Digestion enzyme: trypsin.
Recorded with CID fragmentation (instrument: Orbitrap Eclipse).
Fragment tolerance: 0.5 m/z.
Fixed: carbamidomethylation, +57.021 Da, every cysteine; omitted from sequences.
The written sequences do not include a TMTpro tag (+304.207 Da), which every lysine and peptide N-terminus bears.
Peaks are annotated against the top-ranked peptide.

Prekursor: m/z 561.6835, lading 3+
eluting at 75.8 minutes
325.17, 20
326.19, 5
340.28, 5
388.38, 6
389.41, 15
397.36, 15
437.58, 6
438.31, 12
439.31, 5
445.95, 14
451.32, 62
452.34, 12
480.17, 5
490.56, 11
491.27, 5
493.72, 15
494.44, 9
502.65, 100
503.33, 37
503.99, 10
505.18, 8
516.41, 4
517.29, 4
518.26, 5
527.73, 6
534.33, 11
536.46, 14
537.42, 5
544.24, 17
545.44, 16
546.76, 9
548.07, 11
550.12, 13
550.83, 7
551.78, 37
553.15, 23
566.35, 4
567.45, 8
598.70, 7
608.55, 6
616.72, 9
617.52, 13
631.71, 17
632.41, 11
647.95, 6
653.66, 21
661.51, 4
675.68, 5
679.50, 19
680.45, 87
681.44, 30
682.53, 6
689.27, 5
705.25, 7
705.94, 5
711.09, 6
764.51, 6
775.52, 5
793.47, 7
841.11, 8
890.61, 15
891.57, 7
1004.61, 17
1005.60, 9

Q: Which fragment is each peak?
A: 451.32 = y1+, 566.35 = y2+, 679.50 = y3+, 340.28 = y3++, 793.47 = y4+, 397.36 = y4++, 567.45 = b2+, 680.45 = b3+, 389.41 = b4++, 890.61 = b5+, 445.95 = b5++, 1004.61 = b6+, 661.51 = y3-H2O+, 775.52 = y4-H2O+, 502.65 = y6++ or b6++, 452.34 = y1+ isotope, 681.44 = b3+ isotope, 891.57 = b5+ isotope, 1005.60 = b6+ isotope

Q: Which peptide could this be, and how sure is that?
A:
#1 YVLPLNIDK	0.99

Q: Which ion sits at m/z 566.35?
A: Ion: y2+. m/z: 566.35. Corresponds to the last 2 residues (DK), charge 1+.

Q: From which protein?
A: Retinoid isomerohydrolase (RPE65, Q16518), residues 368 to 376.

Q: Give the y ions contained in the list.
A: y1, y2, y3 and y4.